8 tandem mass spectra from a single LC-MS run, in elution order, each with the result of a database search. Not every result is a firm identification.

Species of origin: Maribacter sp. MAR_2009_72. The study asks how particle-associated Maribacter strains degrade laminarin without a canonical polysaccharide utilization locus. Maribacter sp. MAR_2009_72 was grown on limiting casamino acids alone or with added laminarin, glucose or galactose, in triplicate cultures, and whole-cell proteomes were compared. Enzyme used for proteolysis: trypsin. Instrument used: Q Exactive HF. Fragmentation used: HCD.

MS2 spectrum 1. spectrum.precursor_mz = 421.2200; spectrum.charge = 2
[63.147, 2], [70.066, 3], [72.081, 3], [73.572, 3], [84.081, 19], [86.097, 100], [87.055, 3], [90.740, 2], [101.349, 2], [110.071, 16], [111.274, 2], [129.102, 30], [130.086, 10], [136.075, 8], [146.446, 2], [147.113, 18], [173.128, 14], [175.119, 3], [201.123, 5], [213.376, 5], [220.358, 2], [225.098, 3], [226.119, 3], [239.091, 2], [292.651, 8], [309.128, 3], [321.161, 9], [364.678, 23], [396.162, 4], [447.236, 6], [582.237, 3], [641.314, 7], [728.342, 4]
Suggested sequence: LSGHNWK, probability 0.85
Explained intensity: 85%; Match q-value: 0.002; Observed mass: 840.425 Da; Residues whose order the peaks leave open: N5-W6
Fragment assignments:
[63.147, 2] <unassigned>, [70.066, 3] <unassigned>, [72.081, 3] <unassigned>, [73.572, 3] <unassigned>, [84.081, 19] <K-NH3 immonium>, [86.097, 100] <L/I immonium>, [87.055, 3] <N immonium>, [90.740, 2] <unassigned>, [101.349, 2] <unassigned>, [110.071, 16] <H immonium>, [111.274, 2] <unassigned>, [129.102, 30] <y1-H2O>, [130.086, 10] <y1-NH3>, [136.075, 8] <unassigned>, [146.446, 2] <unassigned>, [147.113, 18] <y1>, [173.128, 14] <a2>, [175.119, 3] <unassigned>, [201.123, 5] <b2>, [213.376, 5] <unassigned>, [220.358, 2] <unassigned>, [225.098, 3] <unassigned>, [226.119, 3] <unassigned>, [239.091, 2] <unassigned>, [292.651, 8] <y4^2>, [309.128, 3] <int. GHN>, [321.161, 9] <y5^2>, [364.678, 23] <y6^2>, [396.162, 4] <int. SGHN>, [447.236, 6] <y3>, [582.237, 3] <unassigned>, [641.314, 7] <y5>, [728.342, 4] <y6>

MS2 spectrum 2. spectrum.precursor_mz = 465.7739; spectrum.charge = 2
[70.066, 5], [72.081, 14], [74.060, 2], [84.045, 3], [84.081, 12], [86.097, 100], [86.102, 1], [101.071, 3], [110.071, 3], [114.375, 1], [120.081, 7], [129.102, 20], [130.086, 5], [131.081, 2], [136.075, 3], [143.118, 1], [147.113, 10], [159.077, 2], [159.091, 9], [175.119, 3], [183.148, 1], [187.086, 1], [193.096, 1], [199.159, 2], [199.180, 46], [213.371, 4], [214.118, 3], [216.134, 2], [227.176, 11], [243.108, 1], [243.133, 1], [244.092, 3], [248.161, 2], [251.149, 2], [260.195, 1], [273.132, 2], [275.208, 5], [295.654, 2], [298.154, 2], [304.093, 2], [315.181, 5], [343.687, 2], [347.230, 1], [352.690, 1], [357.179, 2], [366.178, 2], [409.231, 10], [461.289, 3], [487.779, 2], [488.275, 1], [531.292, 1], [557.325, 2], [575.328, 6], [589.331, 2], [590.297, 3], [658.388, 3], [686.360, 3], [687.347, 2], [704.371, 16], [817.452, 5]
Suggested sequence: LLENWKK, probability 0.95
Explained intensity: 75%; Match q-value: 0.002; Observed mass: 929.533 Da; Residues whose order the peaks leave open: none
Fragment assignments:
[70.066, 5] <unassigned>, [72.081, 14] <unassigned>, [74.060, 2] <unassigned>, [84.045, 3] <E-H2O immonium>, [84.081, 12] <K-NH3 immonium>, [86.097, 100] <L/I immonium>, [86.102, 1] <unassigned>, [101.071, 3] <unassigned>, [110.071, 3] <unassigned>, [114.375, 1] <unassigned>, [120.081, 7] <unassigned>, [129.102, 20] <y1-H2O>, [130.086, 5] <y1-NH3>, [131.081, 2] <unassigned>, [136.075, 3] <unassigned>, [143.118, 1] <unassigned>, [147.113, 10] <y1>, [159.077, 2] <unassigned>, [159.091, 9] <W immonium>, [175.119, 3] <unassigned>, [183.148, 1] <unassigned>, [187.086, 1] <unassigned>, [193.096, 1] <unassigned>, [199.159, 2] <unassigned>, [199.180, 46] <a2>, [213.371, 4] <unassigned>, [214.118, 3] <unassigned>, [216.134, 2] <unassigned>, [227.176, 11] <b2>, [243.108, 1] <unassigned>, [243.133, 1] <int. LE>, [244.092, 3] <int. EN>, [248.161, 2] <unassigned>, [251.149, 2] <unassigned>, [260.195, 1] <unassigned>, [273.132, 2] <unassigned>, [275.208, 5] <y2>, [295.654, 2] <unassigned>, [298.154, 2] <unassigned>, [304.093, 2] <unassigned>, [315.181, 5] <int. WK>, [343.687, 2] <y5-H2O^2>, [347.230, 1] <unassigned>, [352.690, 1] <y5^2>, [357.179, 2] <int. LEN>, [366.178, 2] <unassigned>, [409.231, 10] <y6^2>, [461.289, 3] <y3>, [487.779, 2] <unassigned>, [488.275, 1] <unassigned>, [531.292, 1] <unassigned>, [557.325, 2] <unassigned>, [575.328, 6] <y4>, [589.331, 2] <unassigned>, [590.297, 3] <unassigned>, [658.388, 3] <unassigned>, [686.360, 3] <y5-H2O>, [687.347, 2] <y5-NH3>, [704.371, 16] <y5>, [817.452, 5] <y6>

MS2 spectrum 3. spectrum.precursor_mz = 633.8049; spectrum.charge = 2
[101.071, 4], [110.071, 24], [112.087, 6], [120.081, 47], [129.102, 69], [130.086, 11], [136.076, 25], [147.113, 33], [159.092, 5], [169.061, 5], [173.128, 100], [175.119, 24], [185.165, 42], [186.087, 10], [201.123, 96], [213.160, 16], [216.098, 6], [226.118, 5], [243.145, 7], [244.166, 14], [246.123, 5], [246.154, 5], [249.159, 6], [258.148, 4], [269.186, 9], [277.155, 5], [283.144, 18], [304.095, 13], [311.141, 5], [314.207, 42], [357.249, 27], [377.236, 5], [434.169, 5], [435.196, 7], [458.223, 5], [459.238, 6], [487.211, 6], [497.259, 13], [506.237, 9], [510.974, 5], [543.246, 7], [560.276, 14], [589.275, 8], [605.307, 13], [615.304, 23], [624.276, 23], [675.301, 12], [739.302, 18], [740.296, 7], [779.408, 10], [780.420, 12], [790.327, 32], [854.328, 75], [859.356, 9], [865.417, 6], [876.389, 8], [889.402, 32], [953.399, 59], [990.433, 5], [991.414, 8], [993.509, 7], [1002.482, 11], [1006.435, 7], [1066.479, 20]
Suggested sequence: SIIVDDSSM(ox)QR, probability 0.95
Explained intensity: 48%; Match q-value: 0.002; Observed mass: 1265.595 Da; Residues whose order the peaks leave open: S1-I2, S7-Q10
Fragment assignments:
[101.071, 4] <Q immonium>, [110.071, 24] <unassigned>, [112.087, 6] <R-NH3 immonium>, [120.081, 47] <unassigned>, [129.102, 69] <unassigned>, [130.086, 11] <unassigned>, [136.076, 25] <unassigned>, [147.113, 33] <unassigned>, [159.092, 5] <unassigned>, [169.061, 5] <unassigned>, [173.128, 100] <a2>, [175.119, 24] <y1>, [185.165, 42] <unassigned>, [186.087, 10] <unassigned>, [201.123, 96] <b2>, [213.160, 16] <unassigned>, [216.098, 6] <unassigned>, [226.118, 5] <unassigned>, [243.145, 7] <unassigned>, [244.166, 14] <unassigned>, [246.123, 5] <unassigned>, [246.154, 5] <unassigned>, [249.159, 6] <unassigned>, [258.148, 4] <unassigned>, [269.186, 9] <unassigned>, [277.155, 5] <unassigned>, [283.144, 18] <unassigned>, [304.095, 13] <unassigned>, [311.141, 5] <unassigned>, [314.207, 42] <b3>, [357.249, 27] <unassigned>, [377.236, 5] <unassigned>, [434.169, 5] <unassigned>, [435.196, 7] <unassigned>, [458.223, 5] <unassigned>, [459.238, 6] <unassigned>, [487.211, 6] <unassigned>, [497.259, 13] <unassigned>, [506.237, 9] <unassigned>, [510.974, 5] <unassigned>, [543.246, 7] <unassigned>, [560.276, 14] <y5-CH4SO>, [589.275, 8] <unassigned>, [605.307, 13] <unassigned>, [615.304, 23] <unassigned>, [624.276, 23] <y5>, [675.301, 12] <y6-CH4SO>, [739.302, 18] <y6>, [740.296, 7] <unassigned>, [779.408, 10] <unassigned>, [780.420, 12] <unassigned>, [790.327, 32] <y7-CH4SO>, [854.328, 75] <y7>, [859.356, 9] <unassigned>, [865.417, 6] <unassigned>, [876.389, 8] <unassigned>, [889.402, 32] <y8-CH4SO>, [953.399, 59] <y8>, [990.433, 5] <unassigned>, [991.414, 8] <unassigned>, [993.509, 7] <unassigned>, [1002.482, 11] <y9-CH4SO>, [1006.435, 7] <unassigned>, [1066.479, 20] <y9>

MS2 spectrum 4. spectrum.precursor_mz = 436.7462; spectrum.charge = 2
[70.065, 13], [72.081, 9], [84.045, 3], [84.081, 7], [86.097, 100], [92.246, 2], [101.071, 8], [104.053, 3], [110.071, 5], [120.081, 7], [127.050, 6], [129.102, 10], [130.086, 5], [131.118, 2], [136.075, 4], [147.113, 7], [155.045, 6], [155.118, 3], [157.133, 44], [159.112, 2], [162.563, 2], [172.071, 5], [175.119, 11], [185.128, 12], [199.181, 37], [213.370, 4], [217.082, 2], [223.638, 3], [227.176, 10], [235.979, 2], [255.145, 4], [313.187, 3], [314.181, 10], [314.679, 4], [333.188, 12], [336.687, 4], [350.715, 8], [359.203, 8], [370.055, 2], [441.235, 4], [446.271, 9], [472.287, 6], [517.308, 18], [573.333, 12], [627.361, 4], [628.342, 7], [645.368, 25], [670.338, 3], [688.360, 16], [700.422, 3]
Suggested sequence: ALDTLSPR, probability 0.85
Explained intensity: 46%; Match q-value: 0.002; Source protein: RNA polymerase primary sigma factor (SAMN05192540_3021, A0A1H4S1W4); Observed mass: 871.478 Da; Residues whose order the peaks leave open: A1-L2, S6-P7
Fragment assignments:
[70.065, 13] <P immonium>, [72.081, 9] <unassigned>, [84.045, 3] <unassigned>, [84.081, 7] <unassigned>, [86.097, 100] <L/I immonium>, [92.246, 2] <unassigned>, [101.071, 8] <unassigned>, [104.053, 3] <unassigned>, [110.071, 5] <unassigned>, [120.081, 7] <unassigned>, [127.050, 6] <unassigned>, [129.102, 10] <unassigned>, [130.086, 5] <unassigned>, [131.118, 2] <unassigned>, [136.075, 4] <unassigned>, [147.113, 7] <unassigned>, [155.045, 6] <unassigned>, [155.118, 3] <unassigned>, [157.133, 44] <a2>, [159.112, 2] <unassigned>, [162.563, 2] <unassigned>, [172.071, 5] <unassigned>, [175.119, 11] <y1>, [185.128, 12] <b2>, [199.181, 37] <unassigned>, [213.370, 4] <unassigned>, [217.082, 2] <int. DT>, [223.638, 3] <unassigned>, [227.176, 10] <unassigned>, [235.979, 2] <unassigned>, [255.145, 4] <y2-NH3>, [313.187, 3] <unassigned>, [314.181, 10] <unassigned>, [314.679, 4] <unassigned>, [333.188, 12] <unassigned>, [336.687, 4] <unassigned>, [350.715, 8] <unassigned>, [359.203, 8] <y3>, [370.055, 2] <unassigned>, [441.235, 4] <unassigned>, [446.271, 9] <unassigned>, [472.287, 6] <y4>, [517.308, 18] <unassigned>, [573.333, 12] <y5>, [627.361, 4] <unassigned>, [628.342, 7] <unassigned>, [645.368, 25] <unassigned>, [670.338, 3] <unassigned>, [688.360, 16] <y6>, [700.422, 3] <unassigned>

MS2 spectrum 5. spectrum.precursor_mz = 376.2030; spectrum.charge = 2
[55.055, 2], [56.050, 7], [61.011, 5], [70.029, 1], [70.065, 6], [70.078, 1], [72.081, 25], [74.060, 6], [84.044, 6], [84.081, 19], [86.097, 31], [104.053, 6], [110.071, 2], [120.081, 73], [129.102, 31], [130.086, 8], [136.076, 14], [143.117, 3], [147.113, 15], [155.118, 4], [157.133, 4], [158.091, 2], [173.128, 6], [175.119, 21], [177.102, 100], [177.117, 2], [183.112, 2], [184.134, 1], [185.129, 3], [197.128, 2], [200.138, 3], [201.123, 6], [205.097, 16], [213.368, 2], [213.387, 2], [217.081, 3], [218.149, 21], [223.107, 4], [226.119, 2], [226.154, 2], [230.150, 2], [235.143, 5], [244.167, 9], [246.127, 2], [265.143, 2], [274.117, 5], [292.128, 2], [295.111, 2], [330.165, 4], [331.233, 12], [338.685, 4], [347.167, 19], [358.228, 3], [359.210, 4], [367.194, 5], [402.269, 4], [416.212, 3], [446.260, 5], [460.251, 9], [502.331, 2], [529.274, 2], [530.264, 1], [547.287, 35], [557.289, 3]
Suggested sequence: GFTDIAK, probability 0.80
Observed mass: 750.391 Da
Fragment assignments:
[55.055, 2] <unassigned>, [56.050, 7] <unassigned>, [61.011, 5] <unassigned>, [70.029, 1] <unassigned>, [70.065, 6] <unassigned>, [70.078, 1] <unassigned>, [72.081, 25] <unassigned>, [74.060, 6] <T immonium>, [84.044, 6] <unassigned>, [84.081, 19] <K-NH3 immonium>, [86.097, 31] <L/I immonium>, [104.053, 6] <unassigned>, [110.071, 2] <unassigned>, [120.081, 73] <F immonium>, [129.102, 31] <y1-H2O>, [130.086, 8] <y1-NH3>, [136.076, 14] <unassigned>, [143.117, 3] <unassigned>, [147.113, 15] <y1>, [155.118, 4] <unassigned>, [157.133, 4] <int. IA-CO>, [158.091, 2] <unassigned>, [173.128, 6] <unassigned>, [175.119, 21] <unassigned>, [177.102, 100] <a2>, [177.117, 2] <unassigned>, [183.112, 2] <unassigned>, [184.134, 1] <unassigned>, [185.129, 3] <int. IA>, [197.128, 2] <unassigned>, [200.138, 3] <y2-H2O>, [201.123, 6] <y2-NH3>, [205.097, 16] <b2>, [213.368, 2] <unassigned>, [213.387, 2] <unassigned>, [217.081, 3] <int. TD>, [218.149, 21] <y2>, [223.107, 4] <unassigned>, [226.119, 2] <unassigned>, [226.154, 2] <unassigned>, [230.150, 2] <unassigned>, [235.143, 5] <unassigned>, [244.167, 9] <unassigned>, [246.127, 2] <unassigned>, [265.143, 2] <unassigned>, [274.117, 5] <unassigned>, [292.128, 2] <unassigned>, [295.111, 2] <unassigned>, [330.165, 4] <int. TDI>, [331.233, 12] <y3>, [338.685, 4] <y6-H2O^2>, [347.167, 19] <unassigned>, [358.228, 3] <unassigned>, [359.210, 4] <unassigned>, [367.194, 5] <parent-H2O^2>, [402.269, 4] <unassigned>, [416.212, 3] <unassigned>, [446.260, 5] <y4>, [460.251, 9] <unassigned>, [502.331, 2] <unassigned>, [529.274, 2] <unassigned>, [530.264, 1] <unassigned>, [547.287, 35] <unassigned>, [557.289, 3] <unassigned>

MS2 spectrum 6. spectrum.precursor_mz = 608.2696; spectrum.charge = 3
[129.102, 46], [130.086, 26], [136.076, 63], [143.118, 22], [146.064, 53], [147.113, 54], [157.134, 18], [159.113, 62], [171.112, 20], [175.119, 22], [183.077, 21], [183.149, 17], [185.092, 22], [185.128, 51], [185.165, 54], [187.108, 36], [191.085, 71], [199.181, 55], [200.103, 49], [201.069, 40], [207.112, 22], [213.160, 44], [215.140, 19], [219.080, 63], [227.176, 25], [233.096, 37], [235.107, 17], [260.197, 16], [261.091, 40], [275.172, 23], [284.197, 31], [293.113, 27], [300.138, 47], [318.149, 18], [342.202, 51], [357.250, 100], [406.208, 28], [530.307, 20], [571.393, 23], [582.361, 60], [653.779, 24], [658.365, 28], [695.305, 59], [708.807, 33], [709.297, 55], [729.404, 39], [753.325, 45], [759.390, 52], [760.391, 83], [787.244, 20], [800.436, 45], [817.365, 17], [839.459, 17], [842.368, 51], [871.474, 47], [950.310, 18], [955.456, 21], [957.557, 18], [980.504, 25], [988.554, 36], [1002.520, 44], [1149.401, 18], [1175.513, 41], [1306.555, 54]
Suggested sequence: no reliable match
Observed mass: 1821.787 Da
Some peaks fit a peptide that may have been co-isolated: IAVIGSGPSGLAAAQQLNR [z=3] - 175.119 -> y1, 185.128 -> b2, 284.197 -> b3, 530.307 -> y4, 658.365 -> y5, 729.404 -> y6, 800.436 -> y7, 839.459 -> b10, 871.474 -> y8

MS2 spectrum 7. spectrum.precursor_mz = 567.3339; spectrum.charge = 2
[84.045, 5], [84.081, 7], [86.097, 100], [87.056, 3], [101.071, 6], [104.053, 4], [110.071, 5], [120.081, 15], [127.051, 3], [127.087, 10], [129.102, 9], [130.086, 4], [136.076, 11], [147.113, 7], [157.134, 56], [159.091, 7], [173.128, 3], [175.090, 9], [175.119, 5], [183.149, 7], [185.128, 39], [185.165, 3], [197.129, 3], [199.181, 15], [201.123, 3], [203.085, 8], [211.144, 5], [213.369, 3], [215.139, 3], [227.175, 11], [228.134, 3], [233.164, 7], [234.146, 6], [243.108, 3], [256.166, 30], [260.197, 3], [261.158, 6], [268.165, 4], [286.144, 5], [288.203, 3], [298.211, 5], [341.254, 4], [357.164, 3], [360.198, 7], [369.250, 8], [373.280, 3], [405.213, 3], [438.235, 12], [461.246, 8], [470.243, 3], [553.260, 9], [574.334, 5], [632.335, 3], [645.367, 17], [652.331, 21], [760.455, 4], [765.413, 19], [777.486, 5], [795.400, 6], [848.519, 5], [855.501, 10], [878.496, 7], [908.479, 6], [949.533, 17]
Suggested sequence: IAAINVEIYK, probability 0.45
Observed mass: 1132.653 Da
Fragment assignments:
[84.045, 5] <E-H2O immonium>, [84.081, 7] <K-NH3 immonium>, [86.097, 100] <L/I immonium>, [87.056, 3] <N immonium>, [101.071, 6] <unassigned>, [104.053, 4] <unassigned>, [110.071, 5] <unassigned>, [120.081, 15] <unassigned>, [127.051, 3] <unassigned>, [127.087, 10] <unassigned>, [129.102, 9] <y1-H2O>, [130.086, 4] <y1-NH3>, [136.076, 11] <Y immonium>, [147.113, 7] <y1>, [157.134, 56] <a2>, [159.091, 7] <unassigned>, [173.128, 3] <unassigned>, [175.090, 9] <unassigned>, [175.119, 5] <unassigned>, [183.149, 7] <unassigned>, [185.128, 39] <b2>, [185.165, 3] <unassigned>, [197.129, 3] <unassigned>, [199.181, 15] <unassigned>, [201.123, 3] <unassigned>, [203.085, 8] <unassigned>, [211.144, 5] <unassigned>, [213.369, 3] <unassigned>, [215.139, 3] <unassigned>, [227.175, 11] <unassigned>, [228.134, 3] <int. IN>, [233.164, 7] <unassigned>, [234.146, 6] <unassigned>, [243.108, 3] <unassigned>, [256.166, 30] <b3>, [260.197, 3] <unassigned>, [261.158, 6] <unassigned>, [268.165, 4] <unassigned>, [286.144, 5] <unassigned>, [288.203, 3] <unassigned>, [298.211, 5] <unassigned>, [341.254, 4] <a4>, [357.164, 3] <unassigned>, [360.198, 7] <unassigned>, [369.250, 8] <b4>, [373.280, 3] <unassigned>, [405.213, 3] <unassigned>, [438.235, 12] <unassigned>, [461.246, 8] <unassigned>, [470.243, 3] <unassigned>, [553.260, 9] <unassigned>, [574.334, 5] <unassigned>, [632.335, 3] <unassigned>, [645.367, 17] <unassigned>, [652.331, 21] <unassigned>, [760.455, 4] <unassigned>, [765.413, 19] <y6>, [777.486, 5] <unassigned>, [795.400, 6] <unassigned>, [848.519, 5] <unassigned>, [855.501, 10] <unassigned>, [878.496, 7] <y7>, [908.479, 6] <unassigned>, [949.533, 17] <y8>

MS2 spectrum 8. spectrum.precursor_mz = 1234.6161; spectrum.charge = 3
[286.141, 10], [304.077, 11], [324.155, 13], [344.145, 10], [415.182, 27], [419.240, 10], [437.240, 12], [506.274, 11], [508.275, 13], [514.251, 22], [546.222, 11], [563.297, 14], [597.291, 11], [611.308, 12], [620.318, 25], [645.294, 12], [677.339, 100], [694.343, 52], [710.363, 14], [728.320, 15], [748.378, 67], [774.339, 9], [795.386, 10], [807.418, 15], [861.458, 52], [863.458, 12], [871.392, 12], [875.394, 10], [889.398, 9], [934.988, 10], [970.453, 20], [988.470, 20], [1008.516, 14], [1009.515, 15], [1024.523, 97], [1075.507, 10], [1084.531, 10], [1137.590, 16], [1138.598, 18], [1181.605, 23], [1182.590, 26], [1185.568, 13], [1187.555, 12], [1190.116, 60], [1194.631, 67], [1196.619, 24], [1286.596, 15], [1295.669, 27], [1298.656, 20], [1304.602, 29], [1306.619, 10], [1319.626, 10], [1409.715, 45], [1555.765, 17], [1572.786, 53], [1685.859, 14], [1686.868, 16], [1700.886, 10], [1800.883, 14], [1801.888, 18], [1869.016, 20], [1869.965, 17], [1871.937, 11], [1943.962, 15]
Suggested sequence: unknown
Observed mass: 3700.826 Da